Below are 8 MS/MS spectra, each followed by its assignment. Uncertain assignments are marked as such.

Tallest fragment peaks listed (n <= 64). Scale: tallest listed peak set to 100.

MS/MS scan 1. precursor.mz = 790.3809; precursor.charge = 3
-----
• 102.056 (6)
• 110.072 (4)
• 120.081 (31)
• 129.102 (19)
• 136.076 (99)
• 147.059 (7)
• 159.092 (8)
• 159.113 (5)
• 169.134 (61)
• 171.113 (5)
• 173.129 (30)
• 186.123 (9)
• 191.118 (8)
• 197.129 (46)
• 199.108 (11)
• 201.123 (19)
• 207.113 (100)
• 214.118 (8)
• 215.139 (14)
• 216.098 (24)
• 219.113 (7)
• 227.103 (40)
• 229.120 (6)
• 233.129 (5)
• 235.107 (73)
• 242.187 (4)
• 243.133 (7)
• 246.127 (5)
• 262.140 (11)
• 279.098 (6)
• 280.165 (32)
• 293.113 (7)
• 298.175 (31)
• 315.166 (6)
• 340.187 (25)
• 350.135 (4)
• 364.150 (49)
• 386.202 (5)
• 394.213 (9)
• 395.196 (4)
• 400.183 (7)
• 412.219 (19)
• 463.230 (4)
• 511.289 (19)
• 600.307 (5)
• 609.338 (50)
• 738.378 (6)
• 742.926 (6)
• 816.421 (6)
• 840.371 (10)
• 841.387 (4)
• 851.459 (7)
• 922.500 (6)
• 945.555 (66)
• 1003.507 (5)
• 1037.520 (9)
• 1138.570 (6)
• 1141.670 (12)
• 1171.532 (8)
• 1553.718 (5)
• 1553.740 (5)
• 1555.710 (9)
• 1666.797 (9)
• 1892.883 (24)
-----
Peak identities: {"y2 +DK": 262.140, "y5 +PHI": 609.338, "y6 +E": 738.378, "y7 +L": 851.459, "y8 +A": 922.500, "y13": 1553.718, "y14 +L": 1666.797, "y16 +PE": 1892.883, "y17^2 +L": 1003.507, "b2 +AY": 235.107, "b3 +E": 364.150, "b7": 816.421, "y1-H2O": 129.102, "a2": 207.113, "int. ELP": 340.187, "int. PHID": 463.230, "int. PELPY": 600.307, "imm E": 102.056, "imm H": 110.072, "imm Y": 136.076}
Candidate: AYELPELPYAYDALEPHIDK and a sodium ion in place of a proton (+21.982 Da), position not fixed by the fragments, 0.90

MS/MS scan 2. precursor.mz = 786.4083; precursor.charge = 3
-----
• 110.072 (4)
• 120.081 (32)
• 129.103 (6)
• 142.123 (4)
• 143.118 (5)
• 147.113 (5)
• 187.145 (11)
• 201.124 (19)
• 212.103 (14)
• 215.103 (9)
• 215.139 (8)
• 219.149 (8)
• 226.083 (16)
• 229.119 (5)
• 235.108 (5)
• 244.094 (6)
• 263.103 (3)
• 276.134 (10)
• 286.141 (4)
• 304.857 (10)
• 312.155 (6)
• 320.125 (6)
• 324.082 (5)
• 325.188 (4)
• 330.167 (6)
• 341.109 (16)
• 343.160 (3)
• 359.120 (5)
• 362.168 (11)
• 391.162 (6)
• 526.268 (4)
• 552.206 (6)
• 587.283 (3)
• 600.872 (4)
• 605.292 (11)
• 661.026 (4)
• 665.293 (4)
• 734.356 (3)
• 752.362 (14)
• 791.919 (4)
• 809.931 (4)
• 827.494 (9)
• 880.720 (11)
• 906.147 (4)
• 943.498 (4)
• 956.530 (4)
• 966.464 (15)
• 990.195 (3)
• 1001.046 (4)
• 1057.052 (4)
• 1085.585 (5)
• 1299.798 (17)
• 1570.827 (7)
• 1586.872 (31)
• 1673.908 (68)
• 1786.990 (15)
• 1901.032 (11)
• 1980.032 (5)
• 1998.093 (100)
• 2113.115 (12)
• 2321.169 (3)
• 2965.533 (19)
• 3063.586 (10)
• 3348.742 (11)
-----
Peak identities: {"y1 +K": 147.113, "y11^2": 600.872, "y12 +V": 1299.798, "y15 +GDD": 1586.872, "y16 +S": 1673.908, "y17 +L": 1786.990, "y18 +N": 1901.032, "y19 +P": 1998.093, "y20 +D": 2113.115, "y20^2": 1057.052, "b2 +EN": 244.094, "b3 +D": 359.120, "y1-H2O": 129.103, "b2-H2O": 226.083, "b3-H2O": 341.109, "b5-H2O": 552.206, "b6-H2O": 665.293, "int. LT-CO": 187.145, "int. LS": 201.124, "int. PN": 212.103, "int. DV": 215.103, "int. LT": 215.139, "int. PNL": 325.188}
Candidate: ENDPNLSGDDVREGLTAIISIK with an M+1 precursor, 0.90

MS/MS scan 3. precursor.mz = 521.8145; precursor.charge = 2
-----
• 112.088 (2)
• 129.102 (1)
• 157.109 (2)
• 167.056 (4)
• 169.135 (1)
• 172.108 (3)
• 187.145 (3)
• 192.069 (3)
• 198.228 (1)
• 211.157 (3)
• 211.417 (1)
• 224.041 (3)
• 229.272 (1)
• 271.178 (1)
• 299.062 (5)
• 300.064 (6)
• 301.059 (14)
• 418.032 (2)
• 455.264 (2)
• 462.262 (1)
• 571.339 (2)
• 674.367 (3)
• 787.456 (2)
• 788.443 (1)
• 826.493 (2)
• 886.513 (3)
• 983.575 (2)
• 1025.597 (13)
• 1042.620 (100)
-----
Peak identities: {"y6": 674.367, "y7 +I": 787.456, "y8 +V": 886.513, "b5": 571.339, "y1-NH3": 172.108, "y2-NH3": 271.178, "y4-NH3": 455.264, "parent": 1042.620, "imm R-NH3": 112.088}
Candidate: RVIAMPSVR(me), 0.40

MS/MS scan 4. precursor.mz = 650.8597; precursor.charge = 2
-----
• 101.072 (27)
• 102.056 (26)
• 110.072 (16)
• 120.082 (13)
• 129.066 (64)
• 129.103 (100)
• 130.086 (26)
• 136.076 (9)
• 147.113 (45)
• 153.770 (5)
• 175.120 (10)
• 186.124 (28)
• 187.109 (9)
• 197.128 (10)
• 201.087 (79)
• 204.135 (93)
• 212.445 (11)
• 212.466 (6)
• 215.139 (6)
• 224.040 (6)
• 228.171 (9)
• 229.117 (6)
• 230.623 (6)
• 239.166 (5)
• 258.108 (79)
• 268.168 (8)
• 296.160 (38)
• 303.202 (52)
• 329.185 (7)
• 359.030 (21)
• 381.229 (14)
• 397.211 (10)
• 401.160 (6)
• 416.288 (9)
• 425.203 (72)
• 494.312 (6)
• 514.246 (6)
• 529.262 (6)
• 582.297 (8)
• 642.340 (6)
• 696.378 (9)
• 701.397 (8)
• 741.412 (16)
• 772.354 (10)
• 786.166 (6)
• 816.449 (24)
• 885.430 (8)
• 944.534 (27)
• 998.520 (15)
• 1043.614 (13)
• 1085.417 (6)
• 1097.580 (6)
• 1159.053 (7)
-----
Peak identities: {"y1 +K": 147.113, "y2 +G": 204.135, "y3 +V": 303.202, "y4 +L": 416.288, "y8": 816.449, "y9 +K": 944.534, "y10 +V": 1043.614, "b2 +GA": 129.066, "b3 +E": 258.108, "b8": 772.354, "b9 +L": 885.430, "b10 +L": 998.520, "b11 +V": 1097.580, "y1-H2O": 129.103, "y1-NH3": 130.086, "y2-H2O": 186.124, "y2-NH3": 187.109, "b6-H2O": 582.297, "a2": 101.072, "parent-NH3^2": 642.340, "int. AE": 201.087, "int. VK": 228.171, "int. EV": 229.117, "imm E": 102.056}
Candidate: GAEVKDGDLLVGK, 0.99

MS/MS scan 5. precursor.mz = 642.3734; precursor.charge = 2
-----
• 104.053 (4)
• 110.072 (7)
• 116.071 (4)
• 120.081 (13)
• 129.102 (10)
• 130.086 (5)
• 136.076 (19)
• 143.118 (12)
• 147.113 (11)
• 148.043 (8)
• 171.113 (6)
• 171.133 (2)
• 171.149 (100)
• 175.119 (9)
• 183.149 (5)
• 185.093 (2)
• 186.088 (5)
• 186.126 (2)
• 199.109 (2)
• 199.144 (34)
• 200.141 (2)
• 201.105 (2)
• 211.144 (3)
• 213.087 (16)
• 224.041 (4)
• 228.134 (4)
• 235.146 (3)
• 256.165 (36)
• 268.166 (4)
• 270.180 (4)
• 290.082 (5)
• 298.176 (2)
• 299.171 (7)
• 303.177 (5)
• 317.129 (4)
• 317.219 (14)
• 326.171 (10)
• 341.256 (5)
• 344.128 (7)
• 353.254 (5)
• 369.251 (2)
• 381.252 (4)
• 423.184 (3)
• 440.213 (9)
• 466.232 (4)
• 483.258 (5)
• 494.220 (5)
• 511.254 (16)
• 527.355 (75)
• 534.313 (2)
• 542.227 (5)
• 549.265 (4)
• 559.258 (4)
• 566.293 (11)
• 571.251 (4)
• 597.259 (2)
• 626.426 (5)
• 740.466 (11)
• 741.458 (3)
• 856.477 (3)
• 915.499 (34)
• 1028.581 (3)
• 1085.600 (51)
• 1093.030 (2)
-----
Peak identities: {"y1 +K": 147.113, "y3 +GI": 317.219, "y5 +PI": 527.355, "y6 +V": 626.426, "y7 +N[+0.9840]": 741.458, "y8 +C[+71.0371]": 915.499, "y9 +L": 1028.581, "y10 +G": 1085.600, "b2 +VV": 199.144, "b3 +G": 256.165, "b4 +L": 369.251, "y1-H2O": 129.102, "y1-NH3": 130.086, "a2": 171.149, "a4": 341.256, "int. GL-CO": 143.118, "int. GL": 171.113, "int. PI-CO": 183.149, "int. PI": 211.144, "int. PIG": 268.166, "int. VGL": 270.180, "int. C[+71.0371]N[+0.9840]": 290.082, "int. PIGI": 381.252}
Candidate: VVGLC[+71.0371]N[+0.9840]VPIGIK, 0.90

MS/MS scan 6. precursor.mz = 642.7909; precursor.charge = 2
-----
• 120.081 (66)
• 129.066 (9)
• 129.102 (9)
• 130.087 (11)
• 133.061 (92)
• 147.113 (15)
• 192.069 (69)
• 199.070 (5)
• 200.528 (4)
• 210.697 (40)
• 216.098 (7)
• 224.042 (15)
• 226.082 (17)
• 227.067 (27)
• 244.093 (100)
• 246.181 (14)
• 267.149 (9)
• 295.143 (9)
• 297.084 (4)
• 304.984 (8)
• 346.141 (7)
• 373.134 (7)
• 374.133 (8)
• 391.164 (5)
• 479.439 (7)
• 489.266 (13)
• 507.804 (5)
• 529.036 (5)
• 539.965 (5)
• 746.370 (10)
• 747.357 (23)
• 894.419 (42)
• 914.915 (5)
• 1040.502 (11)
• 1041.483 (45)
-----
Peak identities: {"y1 +K": 147.113, "y2 +V": 246.181, "y4 +NE": 489.266, "y6 +EQ(deam)": 747.357, "y7 +F": 894.419, "y8 +F": 1041.483, "b2 +DQ": 244.093, "b3 +F": 391.164, "y1-H2O": 129.102, "y1-NH3": 130.087, "b2-H2O": 226.082, "b2-NH3": 227.067, "b3-NH3": 374.133, "a2": 216.098, "int. FF-CO": 267.149, "int. FF": 295.143, "int. EQ(deam)N": 373.134, "imm F": 120.081}
Candidate: DQFFEQ(deam)NEVK, 0.90

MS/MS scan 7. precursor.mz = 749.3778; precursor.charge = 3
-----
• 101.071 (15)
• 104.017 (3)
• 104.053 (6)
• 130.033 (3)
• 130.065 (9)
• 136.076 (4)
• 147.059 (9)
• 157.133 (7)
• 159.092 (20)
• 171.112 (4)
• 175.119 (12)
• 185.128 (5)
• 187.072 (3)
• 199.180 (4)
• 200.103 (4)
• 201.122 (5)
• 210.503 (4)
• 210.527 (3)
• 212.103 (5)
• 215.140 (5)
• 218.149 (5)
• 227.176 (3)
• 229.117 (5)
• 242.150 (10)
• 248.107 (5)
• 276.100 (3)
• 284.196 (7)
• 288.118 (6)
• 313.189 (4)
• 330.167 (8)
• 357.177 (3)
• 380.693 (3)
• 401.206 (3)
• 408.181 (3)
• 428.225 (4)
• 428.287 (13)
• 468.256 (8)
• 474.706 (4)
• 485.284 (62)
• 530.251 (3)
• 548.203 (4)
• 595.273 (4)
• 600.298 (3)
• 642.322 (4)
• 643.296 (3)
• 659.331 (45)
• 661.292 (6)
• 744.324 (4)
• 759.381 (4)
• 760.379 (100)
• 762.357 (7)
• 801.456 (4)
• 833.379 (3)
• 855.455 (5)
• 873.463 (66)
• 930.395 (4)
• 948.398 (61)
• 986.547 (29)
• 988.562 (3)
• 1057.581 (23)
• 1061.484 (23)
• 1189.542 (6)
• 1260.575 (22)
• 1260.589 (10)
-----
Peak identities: {"y1 +R": 175.119, "y4 +PNV": 485.284, "y5 +C[+71.0371]": 659.331, "y5^2": 330.167, "y6 +T": 760.379, "y6^2": 380.693, "y7 +L": 873.463, "y8 +L": 986.547, "y9 +A": 1057.581, "b5": 548.203, "b6 +L": 661.292, "b8 +TA": 833.379, "b9 +D": 948.398, "b10 +L": 1061.484, "b11 +Q": 1189.542, "b12 +A": 1260.575, "y4-NH3": 468.256, "y7-H2O": 855.455, "y7-H2O^2": 428.225, "b7-H2O": 744.324, "b9-H2O": 930.395, "int. AL-CO": 157.133, "int. AL": 185.128, "int. AD": 187.072, "int. LL-CO": 199.180, "int. QA": 200.103, "int. DL-CO": 201.122, "int. PN": 212.103, "int. LT": 215.140, "int. LL": 227.176, "int. DL": 229.117, "int. LQ": 242.150, "int. TC[+71.0371]-CO": 248.107, "int. TC[+71.0371]": 276.100, "int. TAD": 288.118, "int. LQA": 313.189, "int. DLQ": 357.177, "int. DLTA": 401.206, "imm Q": 101.071, "imm M": 104.053}
Candidate: MN[+0.9840]SVDLTADLQALLTC[+71.0371]PNVR, 0.85

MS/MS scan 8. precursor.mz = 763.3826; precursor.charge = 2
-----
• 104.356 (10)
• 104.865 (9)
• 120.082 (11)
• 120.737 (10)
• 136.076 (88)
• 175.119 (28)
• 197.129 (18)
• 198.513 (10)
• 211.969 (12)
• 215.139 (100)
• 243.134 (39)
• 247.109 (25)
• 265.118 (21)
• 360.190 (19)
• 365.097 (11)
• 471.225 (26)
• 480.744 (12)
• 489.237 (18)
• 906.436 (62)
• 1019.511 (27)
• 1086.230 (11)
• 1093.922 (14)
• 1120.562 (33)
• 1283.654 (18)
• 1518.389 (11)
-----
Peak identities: {"y1 +R": 175.119, "y7": 906.436, "y8 +L": 1019.511, "y9 +T": 1120.562, "b2 +EI": 243.134, "b4-H2O": 489.237, "a2": 215.139, "int. YT-H2O": 247.109, "int. YT": 265.118, "imm Y": 136.076}
Candidate: EIYTLMNE(me)LTER, 0.20; EIYTLMNELTE(me)R, 0.20
Too few site-determining ions to place the modification firmly.

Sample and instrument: Organism: Bacillus subtilis subsp. subtilis str. 168. For digestion, trypsin was used. The spectra were recorded on Q Exactive.